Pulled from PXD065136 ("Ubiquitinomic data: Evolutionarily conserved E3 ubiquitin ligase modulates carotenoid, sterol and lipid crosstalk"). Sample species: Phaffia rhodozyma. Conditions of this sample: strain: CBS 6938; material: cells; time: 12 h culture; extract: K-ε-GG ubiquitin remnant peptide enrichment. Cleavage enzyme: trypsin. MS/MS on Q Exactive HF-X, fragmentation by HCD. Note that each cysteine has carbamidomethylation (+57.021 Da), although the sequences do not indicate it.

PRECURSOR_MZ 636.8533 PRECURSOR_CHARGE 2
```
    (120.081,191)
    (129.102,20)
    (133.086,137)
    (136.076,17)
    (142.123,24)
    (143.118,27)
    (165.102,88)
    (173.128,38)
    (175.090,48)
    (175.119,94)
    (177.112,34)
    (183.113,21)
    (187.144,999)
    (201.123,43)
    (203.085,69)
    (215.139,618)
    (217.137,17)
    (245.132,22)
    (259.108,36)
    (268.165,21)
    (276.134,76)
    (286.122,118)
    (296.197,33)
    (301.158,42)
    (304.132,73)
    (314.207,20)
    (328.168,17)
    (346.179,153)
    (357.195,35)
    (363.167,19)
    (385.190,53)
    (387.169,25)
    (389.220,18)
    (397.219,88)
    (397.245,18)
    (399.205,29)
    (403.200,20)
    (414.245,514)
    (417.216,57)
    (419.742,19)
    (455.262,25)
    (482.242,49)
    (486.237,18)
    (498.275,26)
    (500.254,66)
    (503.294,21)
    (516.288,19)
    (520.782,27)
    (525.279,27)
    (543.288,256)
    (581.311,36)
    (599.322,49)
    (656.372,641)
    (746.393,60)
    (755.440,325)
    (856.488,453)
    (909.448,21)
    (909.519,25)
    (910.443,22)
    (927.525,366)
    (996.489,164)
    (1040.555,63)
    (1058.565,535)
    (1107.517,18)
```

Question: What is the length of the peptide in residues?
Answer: 12 residues long.

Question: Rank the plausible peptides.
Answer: TIMATVLEPAAR
Confidence: 99%
Competing matches: -

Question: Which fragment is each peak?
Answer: 175.12 y1, 414.25 y4, 543.29 y5, 656.37 y6, 755.44 y7, 856.49 y8, 927.53 y9, 1058.57 y10, 215.14 b2, 346.18 b3, 417.22 b4, 397.22 y4-NH3, 525.28 y5-H2O, 419.74 y8-H2O^2+, 909.52 y9-H2O, 455.26 y9-H2O^2+, 1040.56 y10-H2O, 520.78 y10-H2O^2+, 328.17 b3-H2O, 399.21 b4-H2O, 500.25 b5-H2O, 599.32 b6-H2O, 187.14 a2, 389.22 a4, 173.13 internal-TV-CO, 175.09 internal-MA-CO, 183.11 internal-TV-H2O, 201.12 internal-TV, 203.09 internal-MA, 217.14 internal-IM-CO, 245.13 internal-IM, 286.12 internal-MAT-H2O, 296.20 internal-TVL-H2O, 304.13 internal-MAT, 314.21 internal-TVL, 403.20 internal-MATV
Probable second peptide in the scan: FQSYGWNTLR (2+), giving 276.13 b2, 363.17 b3, 503.29 y4, 746.39 y6, 996.49 y8